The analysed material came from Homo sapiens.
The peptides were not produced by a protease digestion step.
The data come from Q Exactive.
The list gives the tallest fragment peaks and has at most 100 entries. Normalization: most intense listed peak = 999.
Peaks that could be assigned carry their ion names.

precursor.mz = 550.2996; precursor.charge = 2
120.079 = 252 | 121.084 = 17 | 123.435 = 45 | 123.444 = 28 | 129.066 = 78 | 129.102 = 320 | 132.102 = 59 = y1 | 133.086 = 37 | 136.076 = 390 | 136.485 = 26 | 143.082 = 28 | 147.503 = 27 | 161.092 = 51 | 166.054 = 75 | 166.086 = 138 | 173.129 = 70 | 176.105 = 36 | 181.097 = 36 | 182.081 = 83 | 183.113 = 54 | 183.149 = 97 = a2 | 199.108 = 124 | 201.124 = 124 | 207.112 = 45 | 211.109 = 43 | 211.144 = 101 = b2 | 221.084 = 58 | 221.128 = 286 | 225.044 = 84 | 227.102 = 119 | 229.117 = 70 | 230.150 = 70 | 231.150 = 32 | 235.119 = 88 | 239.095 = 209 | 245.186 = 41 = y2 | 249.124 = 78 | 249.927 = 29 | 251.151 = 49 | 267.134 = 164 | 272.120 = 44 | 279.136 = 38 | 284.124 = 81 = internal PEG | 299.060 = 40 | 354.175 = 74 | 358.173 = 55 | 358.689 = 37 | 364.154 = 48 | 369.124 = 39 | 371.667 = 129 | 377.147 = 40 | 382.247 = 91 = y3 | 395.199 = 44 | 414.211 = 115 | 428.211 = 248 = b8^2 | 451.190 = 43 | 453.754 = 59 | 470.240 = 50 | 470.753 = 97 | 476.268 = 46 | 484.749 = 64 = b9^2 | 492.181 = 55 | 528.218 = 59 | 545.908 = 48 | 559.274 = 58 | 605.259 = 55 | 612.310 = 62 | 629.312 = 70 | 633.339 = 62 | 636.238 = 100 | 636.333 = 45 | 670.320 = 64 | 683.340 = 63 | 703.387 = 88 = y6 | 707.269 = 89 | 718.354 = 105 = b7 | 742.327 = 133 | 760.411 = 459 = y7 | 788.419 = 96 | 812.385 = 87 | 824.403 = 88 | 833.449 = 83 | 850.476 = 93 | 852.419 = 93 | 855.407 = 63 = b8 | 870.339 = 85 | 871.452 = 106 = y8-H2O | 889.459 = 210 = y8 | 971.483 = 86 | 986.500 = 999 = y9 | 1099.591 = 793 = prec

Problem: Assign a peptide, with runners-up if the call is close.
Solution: LPEGPSHHLL
Confidence: 0.99